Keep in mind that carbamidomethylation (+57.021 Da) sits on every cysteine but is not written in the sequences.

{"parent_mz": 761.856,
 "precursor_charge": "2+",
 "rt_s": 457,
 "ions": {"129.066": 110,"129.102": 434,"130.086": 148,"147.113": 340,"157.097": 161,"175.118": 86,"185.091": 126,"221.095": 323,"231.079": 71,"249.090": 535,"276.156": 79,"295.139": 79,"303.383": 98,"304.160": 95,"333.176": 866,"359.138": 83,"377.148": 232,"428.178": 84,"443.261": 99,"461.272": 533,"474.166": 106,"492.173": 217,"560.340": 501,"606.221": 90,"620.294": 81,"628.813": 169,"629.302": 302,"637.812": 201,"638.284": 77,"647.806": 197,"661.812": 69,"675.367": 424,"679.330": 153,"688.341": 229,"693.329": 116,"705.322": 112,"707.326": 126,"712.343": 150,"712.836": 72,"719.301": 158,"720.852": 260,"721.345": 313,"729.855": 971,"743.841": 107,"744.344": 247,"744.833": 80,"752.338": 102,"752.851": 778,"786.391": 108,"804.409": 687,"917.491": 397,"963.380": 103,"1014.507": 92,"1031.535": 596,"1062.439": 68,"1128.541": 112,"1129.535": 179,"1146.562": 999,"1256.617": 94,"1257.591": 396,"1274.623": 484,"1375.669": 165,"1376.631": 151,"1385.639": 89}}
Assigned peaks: y(1) at 147.113, y(2) at 276.156, y(3) at 333.176, y(4) at 461.272, y(5) at 560.340, y(6) at 675.367, y(7) at 804.409, y(8) at 917.491, y(9) at 1031.535, y(10) at 1146.562, y(11) at 1274.623, y(11)++ at 637.812, y(12) at 1375.669, y(12)++ at 688.341, b(2) at 249.090, b(3) at 377.148, b(4) at 492.173, b(5) at 606.221, b(6) at 719.301, b(8) at 963.380, b(9) at 1062.439, y(1)-H2O at 129.102, y(1)-NH3 at 130.086, y(4)-H2O at 443.261, y(7)-H2O at 786.391, y(9)-NH3 at 1014.507, y(10)-NH3 at 1129.535, y(11)-H2O at 1256.617, y(11)-NH3 at 1257.591, y(11)-H2O++ at 628.813, y(11)-NH3++ at 629.302, y(12)-H2O++ at 679.330, b(2)-CH4SO at 185.091, b(2)-H2O at 231.079, b(3)-H2O at 359.138, b(4)-CH4SO at 428.178, b(4)-H2O at 474.166, a(2) at 221.095, prec-CH4SO++ at 729.855, prec-H2O++ at 752.851
Peptide call: M[+15.9949]TQDNLEDVKGEK, secure
Theoretical neutral mass: 1521.6981 Da | Explained intensity: 80% | Cleavages seen: 12 of 12 | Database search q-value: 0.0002 | From protein: Myosin heavy chain, striated muscle (AWC38_SpisGene5058, A0A2B4SM05) | Position in protein: 1048-1060 | Measured neutral mass: 1521.697 Da | Residues the ladder does not order: none

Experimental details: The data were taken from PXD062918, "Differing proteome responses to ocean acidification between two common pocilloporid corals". The sample was obtained from Stylophora pistillata. For digestion, trypsin was used. Fragmentation type: HCD.